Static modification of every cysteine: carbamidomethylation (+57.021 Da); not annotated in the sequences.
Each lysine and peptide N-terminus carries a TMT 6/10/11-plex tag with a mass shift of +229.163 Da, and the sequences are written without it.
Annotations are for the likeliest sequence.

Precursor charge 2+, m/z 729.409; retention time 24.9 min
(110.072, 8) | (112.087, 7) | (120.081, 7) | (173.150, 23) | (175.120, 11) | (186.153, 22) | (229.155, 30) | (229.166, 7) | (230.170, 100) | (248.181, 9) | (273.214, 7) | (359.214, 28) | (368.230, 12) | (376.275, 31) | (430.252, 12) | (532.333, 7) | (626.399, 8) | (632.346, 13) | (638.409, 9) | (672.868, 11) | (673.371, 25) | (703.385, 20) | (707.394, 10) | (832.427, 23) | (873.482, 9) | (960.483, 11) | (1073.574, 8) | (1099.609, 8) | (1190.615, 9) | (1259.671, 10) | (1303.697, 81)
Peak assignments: {"229.155": "y2", "626.399": "y5", "1099.609": "y10", "359.214": "b1", "430.252": "b2", "632.346": "b4", "703.385": "b5", "832.427": "b6", "960.483": "b7", "1073.574": "b8", "368.230": "y3-NH3", "112.087": "immonium R-NH3", "230.170": "intact tag"}
Candidate sequences: {"EATTAEQLRPL": 0.99}
Molecular formula: C60[13C]4H109N16[15N]O21
Calculated mass: 1456.8088 Da
Explained intensity: 49%
Bonds covered: 8 of 10
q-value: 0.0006
Protein: Betaine--homocysteine S-methyltransferase 1 (bhmt, Q32LQ4)
Protein's organism: Danio rerio
Specificity: one end was not made by the enzyme

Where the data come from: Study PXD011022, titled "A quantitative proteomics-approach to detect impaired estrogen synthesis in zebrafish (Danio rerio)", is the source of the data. The biological source of the sample is Danio rerio. Conditions of this sample: material: testis; time: 21 days exposure. Digested with trypsin. These spectra were measured on Q Exactive.